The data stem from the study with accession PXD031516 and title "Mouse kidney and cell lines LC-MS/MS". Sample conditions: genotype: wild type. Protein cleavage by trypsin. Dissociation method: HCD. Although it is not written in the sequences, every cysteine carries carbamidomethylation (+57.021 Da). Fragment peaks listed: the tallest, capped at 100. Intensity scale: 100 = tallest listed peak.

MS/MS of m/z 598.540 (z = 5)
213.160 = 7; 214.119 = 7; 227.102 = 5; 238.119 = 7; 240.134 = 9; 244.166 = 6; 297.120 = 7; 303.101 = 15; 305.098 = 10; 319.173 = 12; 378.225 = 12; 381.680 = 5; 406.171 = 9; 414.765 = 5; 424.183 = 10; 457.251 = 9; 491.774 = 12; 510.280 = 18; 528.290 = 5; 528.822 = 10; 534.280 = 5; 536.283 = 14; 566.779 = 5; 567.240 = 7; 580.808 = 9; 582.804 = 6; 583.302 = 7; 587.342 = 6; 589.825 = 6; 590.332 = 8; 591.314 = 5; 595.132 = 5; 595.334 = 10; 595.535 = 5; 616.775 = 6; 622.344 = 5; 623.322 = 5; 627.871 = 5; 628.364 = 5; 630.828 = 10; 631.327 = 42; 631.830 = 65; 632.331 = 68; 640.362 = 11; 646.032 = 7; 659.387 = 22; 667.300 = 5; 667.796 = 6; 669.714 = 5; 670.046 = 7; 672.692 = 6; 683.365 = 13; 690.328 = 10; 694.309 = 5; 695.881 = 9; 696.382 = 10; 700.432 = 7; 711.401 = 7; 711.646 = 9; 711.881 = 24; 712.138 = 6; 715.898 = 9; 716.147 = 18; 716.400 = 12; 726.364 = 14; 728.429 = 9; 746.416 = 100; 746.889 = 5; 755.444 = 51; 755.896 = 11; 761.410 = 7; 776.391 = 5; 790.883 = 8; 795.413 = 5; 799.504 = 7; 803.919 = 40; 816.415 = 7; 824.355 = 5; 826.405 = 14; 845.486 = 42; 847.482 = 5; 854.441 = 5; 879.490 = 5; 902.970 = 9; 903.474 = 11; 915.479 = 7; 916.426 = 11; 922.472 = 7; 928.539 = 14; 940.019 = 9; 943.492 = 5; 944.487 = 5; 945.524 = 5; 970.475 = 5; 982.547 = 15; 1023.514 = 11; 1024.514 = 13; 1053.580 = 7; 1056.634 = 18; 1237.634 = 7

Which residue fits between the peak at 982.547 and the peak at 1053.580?
The gap equals 71.033 and corresponds to alanine (A), which has a residue mass of 71.037.

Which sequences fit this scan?
KPVRPHIVEKPTPSGPSGAAHVSGSQIVR - good, 90%

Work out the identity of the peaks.
y6 659.39
y7 +S 746.42
y8 +V 845.49
y9 +H 982.55
y9++ 491.77
y10 +A 1053.58
y14++ 683.37
y15++ +G 711.88
y17++ +PS 803.92
y17+++ 536.28
y18++ +T 854.44
y19++ +P 902.97
b7++ 414.77
b9 +VE 1056.63
b9++ 528.82
b18+++ 622.34
b19+++ +A 646.03
b20+++ +A 669.71
y12-NH3++ 582.80
y16-NH3++ 746.89
y17-NH3++ 795.41
precursor-NH3^5 595.13
internal PVRPH 587.34
internal PVRPHI 700.43
y12-NH3++ iso1 583.30
precursor-NH3^5 iso1 595.33
precursor-NH3^5 iso2 595.54
b20+++ iso1 670.05
y19++ iso1 903.47